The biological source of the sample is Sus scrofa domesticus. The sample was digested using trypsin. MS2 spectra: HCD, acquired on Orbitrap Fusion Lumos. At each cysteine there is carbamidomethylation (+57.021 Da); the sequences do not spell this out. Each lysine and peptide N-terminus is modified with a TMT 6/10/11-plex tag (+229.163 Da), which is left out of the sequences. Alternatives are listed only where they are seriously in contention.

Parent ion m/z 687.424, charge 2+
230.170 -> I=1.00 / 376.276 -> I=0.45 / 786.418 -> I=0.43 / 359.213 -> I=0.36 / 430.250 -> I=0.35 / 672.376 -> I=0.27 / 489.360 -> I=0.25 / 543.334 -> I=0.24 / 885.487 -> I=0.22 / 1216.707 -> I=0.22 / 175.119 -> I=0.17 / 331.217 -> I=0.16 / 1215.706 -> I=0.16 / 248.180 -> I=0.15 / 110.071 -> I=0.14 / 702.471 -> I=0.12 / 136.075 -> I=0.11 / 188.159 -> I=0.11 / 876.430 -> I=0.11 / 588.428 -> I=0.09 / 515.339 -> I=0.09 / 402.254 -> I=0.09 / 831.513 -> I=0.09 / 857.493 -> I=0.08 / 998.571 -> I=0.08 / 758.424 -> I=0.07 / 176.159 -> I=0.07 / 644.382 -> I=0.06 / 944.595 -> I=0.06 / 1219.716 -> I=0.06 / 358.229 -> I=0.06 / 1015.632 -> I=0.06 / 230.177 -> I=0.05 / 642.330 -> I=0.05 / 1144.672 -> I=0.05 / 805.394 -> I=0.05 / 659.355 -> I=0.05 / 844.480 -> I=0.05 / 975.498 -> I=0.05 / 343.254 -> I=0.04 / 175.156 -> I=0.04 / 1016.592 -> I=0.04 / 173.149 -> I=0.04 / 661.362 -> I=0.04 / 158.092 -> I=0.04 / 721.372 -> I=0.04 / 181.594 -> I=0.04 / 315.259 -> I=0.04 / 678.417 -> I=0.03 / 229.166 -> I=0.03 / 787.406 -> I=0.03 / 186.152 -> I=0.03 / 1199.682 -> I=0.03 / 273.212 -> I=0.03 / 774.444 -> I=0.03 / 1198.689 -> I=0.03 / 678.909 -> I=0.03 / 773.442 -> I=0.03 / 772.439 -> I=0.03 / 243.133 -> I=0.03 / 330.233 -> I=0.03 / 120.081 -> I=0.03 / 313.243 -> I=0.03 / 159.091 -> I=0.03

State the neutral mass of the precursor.
It is 1372.833 Da, since (m/z − 1.00728) × 2 gives that value.

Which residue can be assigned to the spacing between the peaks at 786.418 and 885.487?
A gap of 99.069 fits valine (V), residue mass 99.068.

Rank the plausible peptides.
EALENVIK
Conf.: high, 99%

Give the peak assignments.
376.276: y1, 489.360: y2, 588.428: y3, 702.471: y4, 831.513: y5, 944.595: y6, 1015.632: y7, 359.213: b1, 430.250: b2, 543.334: b3, 672.376: b4, 786.418: b5, 885.487: b6, 998.571: b7, 331.217: a1, 402.254: a2, 515.339: a3, 644.382: a4, 758.424: a5, 857.493: a6, 678.417: p-H2O^2, 678.909: p-NH3^2, 243.133: internal LE, 230.170: tag ion

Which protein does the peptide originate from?
HEAT repeat-containing protein 1 (A0A480TPM0), residues 642 to 649 (shared; other genes: 20).

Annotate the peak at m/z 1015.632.
What appears at m/z 1015.632 is y7, namely the last 7 residues (ALENVIK), charge 1+.

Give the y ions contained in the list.
y1, y2, y3, y4, y5, y6 and y7.